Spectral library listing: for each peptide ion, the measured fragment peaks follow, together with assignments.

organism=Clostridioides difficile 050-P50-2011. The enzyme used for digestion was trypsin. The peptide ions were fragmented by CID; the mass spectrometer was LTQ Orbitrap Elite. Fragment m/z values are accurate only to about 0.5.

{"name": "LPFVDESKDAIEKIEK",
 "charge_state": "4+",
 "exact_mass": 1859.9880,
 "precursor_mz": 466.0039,
 "masses": [183.2,211.2,367.0,381.3,387.8,413.7,415.9,424.7,430.7,433.5,438.0,438.7,447.4,448.3,449.3,456.6,457.5,502.2,545.3,551.2,551.8,572.2,573.1,577.6,578.6,581.2,583.6,584.5,588.4,645.7,701.5,702.8,703.6,752.8,826.9],
 "heights": [2,2,2,1,17,3,2,3,4,1,87,2,2,7,4,1,1,3,1,41,11,3,2,4,5,1,100,7,1,2,1,6,5,4,1],
 "ion": ["","","","","y10^3","","y7^2","","y11^3","","","","","","","","","y13^3","","y14^3","b10^2","b5","","","","","y15^3","","","","","y12^2","","y13^2",""]}
Certainty: 99%

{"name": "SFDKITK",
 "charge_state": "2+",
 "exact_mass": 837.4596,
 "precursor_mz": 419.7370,
 "masses": [207.1,216.2,235.1,248.2,339.5,350.2,355.6,361.2,362.2,370.6,376.1,376.9,383.3,384.3,387.2,388.5,390.4,391.3,393.3,397.5,401.3,402.2,403.2,407.6,410.0,410.9,411.7,413.0,489.3,508.6,517.7,518.4,551.0,559.5,586.4,591.4,604.4,605.4,692.4,693.4],
 "heights": [73,9,14,12,10,12,8,17,15,29,35,9,9,11,9,13,10,14,14,21,46,65,16,13,36,72,13,27,23,10,33,20,9,8,16,11,100,29,19,9],
 "ion": ["a2","","b2","y2","","b3","","y3","","","","","","","","","","","","","","","","","","precursor-H2O^2","","","y4","","","","","","y5-H2O","b5","y5","y5 iso1","b6","b6 iso1"]}
Certainty: 99%

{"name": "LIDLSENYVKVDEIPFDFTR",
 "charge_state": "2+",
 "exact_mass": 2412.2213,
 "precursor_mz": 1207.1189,
 "masses": [423.3,782.4,783.4,895.5,896.6,948.6,980.4,1024.6,1025.7,1030.7,1036.8,1047.5,1048.7,1094.4,1095.1,1139.6,1140.7,1238.6,1239.7,1257.8,1274.8,1275.8,1366.7,1367.8,1368.9,1389.9,1390.9,1465.9,1466.8,1518.8,1519.9,1628.9,1631.8,1632.8,1633.8,1743.0,1744.1,1991.1,1992.1,1993.1],
 "heights": [18,100,31,31,13,10,8,38,17,8,51,12,8,15,9,68,26,41,28,6,21,16,57,30,8,19,22,27,17,14,9,13,26,21,10,9,9,20,16,7],
 "ion": ["y3","y6","y6 iso1","y7","y7 iso1","b8","y16^2","y8","y8 iso1","b9-NH3","y17^2","b9","b9 iso1","y18^2","","y9","y9 iso1","y10","y10 iso1","b11-NH3","b11","b11 iso1","y11","y11 iso1","","b12","","y12","y12 iso1","b13","b13 iso1","y13","b14","b14 iso1","","y14","y14 iso1","b17","b17 iso1",""]}
Certainty: 99%